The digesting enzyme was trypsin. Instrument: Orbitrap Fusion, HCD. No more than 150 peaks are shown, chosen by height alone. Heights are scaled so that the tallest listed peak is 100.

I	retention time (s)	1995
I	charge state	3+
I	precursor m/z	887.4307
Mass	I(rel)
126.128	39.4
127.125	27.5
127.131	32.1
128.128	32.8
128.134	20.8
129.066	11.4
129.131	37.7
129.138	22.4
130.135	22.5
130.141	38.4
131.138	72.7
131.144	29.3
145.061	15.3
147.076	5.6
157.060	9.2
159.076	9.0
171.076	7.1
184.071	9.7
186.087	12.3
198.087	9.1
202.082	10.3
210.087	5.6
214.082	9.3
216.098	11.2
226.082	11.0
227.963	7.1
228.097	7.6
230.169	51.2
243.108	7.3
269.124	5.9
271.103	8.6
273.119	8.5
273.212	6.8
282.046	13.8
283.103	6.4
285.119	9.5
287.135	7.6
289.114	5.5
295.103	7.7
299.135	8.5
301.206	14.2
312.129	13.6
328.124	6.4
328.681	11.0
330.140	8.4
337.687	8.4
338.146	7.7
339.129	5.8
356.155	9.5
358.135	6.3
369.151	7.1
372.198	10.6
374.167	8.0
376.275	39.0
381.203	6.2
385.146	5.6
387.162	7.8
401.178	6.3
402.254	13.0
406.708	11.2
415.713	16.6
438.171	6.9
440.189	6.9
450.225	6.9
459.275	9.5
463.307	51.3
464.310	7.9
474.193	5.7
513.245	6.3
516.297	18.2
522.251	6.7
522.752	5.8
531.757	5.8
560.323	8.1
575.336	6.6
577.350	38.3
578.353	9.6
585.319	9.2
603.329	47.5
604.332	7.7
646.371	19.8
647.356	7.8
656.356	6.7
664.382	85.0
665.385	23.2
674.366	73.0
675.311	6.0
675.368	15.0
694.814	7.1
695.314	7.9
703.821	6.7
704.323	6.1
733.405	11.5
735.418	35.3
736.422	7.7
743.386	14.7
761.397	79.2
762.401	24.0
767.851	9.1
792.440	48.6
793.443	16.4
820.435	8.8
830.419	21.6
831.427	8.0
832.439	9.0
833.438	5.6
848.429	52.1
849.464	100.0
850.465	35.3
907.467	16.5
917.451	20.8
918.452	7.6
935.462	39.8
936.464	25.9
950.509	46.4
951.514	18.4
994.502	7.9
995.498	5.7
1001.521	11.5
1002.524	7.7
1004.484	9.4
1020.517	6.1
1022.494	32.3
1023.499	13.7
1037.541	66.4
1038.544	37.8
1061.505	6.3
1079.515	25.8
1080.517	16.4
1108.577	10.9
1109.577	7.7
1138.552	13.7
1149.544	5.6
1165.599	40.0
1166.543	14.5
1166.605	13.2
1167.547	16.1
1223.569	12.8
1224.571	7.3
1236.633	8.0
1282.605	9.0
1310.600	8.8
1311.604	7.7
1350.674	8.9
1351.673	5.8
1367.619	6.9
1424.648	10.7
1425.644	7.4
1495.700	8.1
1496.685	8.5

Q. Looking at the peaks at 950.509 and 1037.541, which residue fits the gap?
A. Delta = 87.032; match: serine (S) (residue mass 87.032).

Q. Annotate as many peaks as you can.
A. y1+ (376.275) | y2+ (463.307) | y3+ (577.350) | y4+ (664.382) | y5+ (735.418) | y6+ (792.440) | y7+ (849.464) | y8+ (950.509) | y9+ (1037.541) | y10+ (1108.577) | y11+ (1165.599) | y12+ (1236.633) | y14+ (1350.674) | b1+ (301.206) | b2+ (402.254) | b3+ (459.275) | b4+ (516.297) | b5+ (603.329) | b6+ (674.366) | b7+ (761.397) | b8+ (848.429) | b9+ (935.462) | b10+ (1022.494) | b11+ (1079.515) | b12+ (1166.543) | b13+ (1223.569) | b14+ (1310.600) | b15+ (1367.619) | b16+ (1424.648) | y3-NH3+ (560.323) | y4-H2O+ (646.371) | y4-NH3+ (647.356) | y7-NH3+ (832.439) | y9-NH3+ (1020.517) | b5-H2O+ (585.319) | b6-H2O+ (656.356) | b7-H2O+ (743.386) | b8-H2O+ (830.419) | b9-H2O+ (917.451) | b10-H2O+ (1004.484) | b11-H2O+ (1061.505) | a1+ (273.212) | a5+ (575.336) | a7+ (733.405) | a8+ (820.435) | a9+ (907.467) | a10+ (994.502) | a12+ (1138.552) | a14+ (1282.605) | internal-GA (129.066) | internal-GS (145.061) | internal-TG (159.076) | internal-SN-H2O (184.071) | internal-GGA (186.087) | internal-TGG-H2O (198.087) | internal-SN (202.082) | internal-TGG (216.098) | internal-GGAG (243.108) | internal-SNS-H2O (271.103) | internal-ASN (273.119) | internal-AGAS (287.135) | internal-SNS (289.114) | internal-GASN (330.140) | whole tag (230.169) | reporter (126.128) | reporter (127.125) | reporter (127.131) | reporter (128.128) | reporter (128.134) | reporter (129.131) | reporter (129.138) | reporter (130.135) | reporter (130.141) | reporter (131.138) | reporter (131.144) | y2+ 13C (464.310) | y3+ 13C (578.353) | b5+ 13C (604.332) | y4+ 13C (665.385) | b6+ 13C (675.368) | y5+ 13C (736.422) | b7+ 13C (762.401) | y6+ 13C (793.443) | b8-H2O+ 13C (831.427) | y7-NH3+ 13C (833.438) | y7+ 13C (850.465) | b9-H2O+ 13C (918.452) | b9+ 13C (936.464) | y8+ 13C (951.514) | a10+ 13C (995.498) | b10+ 13C (1023.499) | y9+ 13C (1038.544) | b11+ 13C (1080.517) | y10+ 13C (1109.577) | y11+ 13C (1166.605) | b12+ 13C (1167.547) | b13+ 13C (1224.571) | b14+ 13C (1311.604) | y14+ 13C (1351.673) | b16+ 13C (1425.644)

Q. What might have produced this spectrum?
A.
1. (tmt)-ATGGSASSSSGSGSGGAGASTGGASNSK(tmt) [99%]

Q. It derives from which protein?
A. Dikar, isoform F (dikar, M9PEI6), residues 177 to 204.